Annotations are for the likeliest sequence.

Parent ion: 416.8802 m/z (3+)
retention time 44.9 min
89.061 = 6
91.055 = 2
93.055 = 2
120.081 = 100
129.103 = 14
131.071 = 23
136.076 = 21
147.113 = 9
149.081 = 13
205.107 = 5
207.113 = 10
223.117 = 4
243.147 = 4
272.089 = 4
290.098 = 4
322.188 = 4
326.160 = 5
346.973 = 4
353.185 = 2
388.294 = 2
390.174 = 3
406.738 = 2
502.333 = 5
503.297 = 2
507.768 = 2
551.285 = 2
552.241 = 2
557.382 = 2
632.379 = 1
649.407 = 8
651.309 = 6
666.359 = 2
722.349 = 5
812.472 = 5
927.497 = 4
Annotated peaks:
120.081	immonium F
129.103	y1-H2O
136.076	immonium Y
147.113	y1
207.113	a2
243.147	internal NK
272.089	internal SSD-H2O
290.098	internal SSD
388.294	y3
406.738	y6(2+)
502.333	y4
503.297	internal FNKL
507.768	y8(2+)
551.285	y9(2+)
632.379	y5-NH3
649.407	y5
812.472	y6
927.497	y7
Candidates, best first:
#1 FSSDYFNKLK, probability 99%
Formula: C59H85N13O17 | Theoretical neutral mass: 1247.6186 Da | Intensity explained: 69% | Bonds covered: 8 of 9

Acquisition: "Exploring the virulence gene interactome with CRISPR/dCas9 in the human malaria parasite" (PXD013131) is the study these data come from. Species: Plasmodium falciparum 3D7. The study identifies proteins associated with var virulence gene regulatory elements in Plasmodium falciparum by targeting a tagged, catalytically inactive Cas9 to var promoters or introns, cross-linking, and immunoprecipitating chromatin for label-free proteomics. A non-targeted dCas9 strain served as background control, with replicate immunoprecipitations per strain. Conditions of this sample: strain: 3D7. The peptides result from digestion with trypsin. Instrument used: Q Exactive HF-X. Fragmentation used: HCD.